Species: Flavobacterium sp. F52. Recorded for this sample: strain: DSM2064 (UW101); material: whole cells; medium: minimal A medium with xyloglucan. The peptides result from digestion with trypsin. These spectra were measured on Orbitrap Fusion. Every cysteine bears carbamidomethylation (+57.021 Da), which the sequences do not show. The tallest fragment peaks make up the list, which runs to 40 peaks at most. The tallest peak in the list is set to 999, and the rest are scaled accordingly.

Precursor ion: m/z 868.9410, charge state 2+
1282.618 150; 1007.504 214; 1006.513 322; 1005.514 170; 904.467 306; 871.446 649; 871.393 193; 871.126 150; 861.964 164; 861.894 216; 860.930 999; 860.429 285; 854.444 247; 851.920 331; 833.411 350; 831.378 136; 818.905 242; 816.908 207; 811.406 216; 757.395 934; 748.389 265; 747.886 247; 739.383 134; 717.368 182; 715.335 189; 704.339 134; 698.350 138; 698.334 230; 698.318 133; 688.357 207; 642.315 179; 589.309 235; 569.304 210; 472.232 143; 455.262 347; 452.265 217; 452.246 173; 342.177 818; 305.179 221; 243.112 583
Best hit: NQVLNYTFPAHFTGK, very high, 99%
Theoretical neutral mass: 1735.8682 Da
Matched intensity: 50%
Source protein: Phosphoribosylformylglycinamidine synthase (purL, A0AAC9D1L1)
Location: 946-960
Order taken from the database: N1-Q2, P9-A10, T13-K15
Marked peaks: b2 (243.11), y3 (305.18), b3 (342.18), y4 (452.25), b4 (455.26), b5 (569.30), y5 (589.31), y12++ (698.35), b6-NH3 (715.34), y7-H2O (739.38), y13++ (747.89), y13++ 13C (748.39), y7 (757.40), b7 (833.41), precursor-NH3++ (860.43), y8 (904.47), y9 (1005.51), y11 (1282.62)